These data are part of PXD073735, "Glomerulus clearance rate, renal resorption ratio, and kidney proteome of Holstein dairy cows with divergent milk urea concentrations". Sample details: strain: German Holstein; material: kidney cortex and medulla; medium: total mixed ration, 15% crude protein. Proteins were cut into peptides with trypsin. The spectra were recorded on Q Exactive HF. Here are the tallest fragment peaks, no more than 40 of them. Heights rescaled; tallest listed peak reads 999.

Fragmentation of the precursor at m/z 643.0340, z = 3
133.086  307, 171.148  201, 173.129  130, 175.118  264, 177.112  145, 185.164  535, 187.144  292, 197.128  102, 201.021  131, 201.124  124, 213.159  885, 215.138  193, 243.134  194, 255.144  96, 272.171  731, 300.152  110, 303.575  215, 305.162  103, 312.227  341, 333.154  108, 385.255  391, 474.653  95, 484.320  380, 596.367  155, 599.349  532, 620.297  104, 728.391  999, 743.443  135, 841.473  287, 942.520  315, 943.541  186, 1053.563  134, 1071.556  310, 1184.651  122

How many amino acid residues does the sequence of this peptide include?
The peptide has 18 residues.

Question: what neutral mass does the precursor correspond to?
The value is 1926.080 Da, the product of (m/z − 1.00728) and 3.

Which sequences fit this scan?
VLVVGAGFLETIEDVLPR
Estimated probability: 99%

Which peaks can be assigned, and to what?
175.118: y1
185.164: a2
187.144: int. TI-CO
197.128: int. TI-H2O
213.159: b2
215.138: int. TI
243.134: int. LE
255.144: y2-NH3
272.171: y2
312.227: b3
333.154: int. GAGF
385.255: y3
484.320: y4
599.349: y5
728.391: y6
743.443: b8
841.473: y7
942.520: y8
1053.563: y9-H2O
1071.556: y9
1184.651: y10

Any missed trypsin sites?
No missed cleavages.

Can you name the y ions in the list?
y1, y2, y3, y4, y5, y6, y7, y8, y9 and y10.

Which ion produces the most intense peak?
The ion y6 accounts for m/z 728.391: the last 6 residues (EDVLPR), charge 1+.

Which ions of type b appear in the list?
b2, b3 and b8.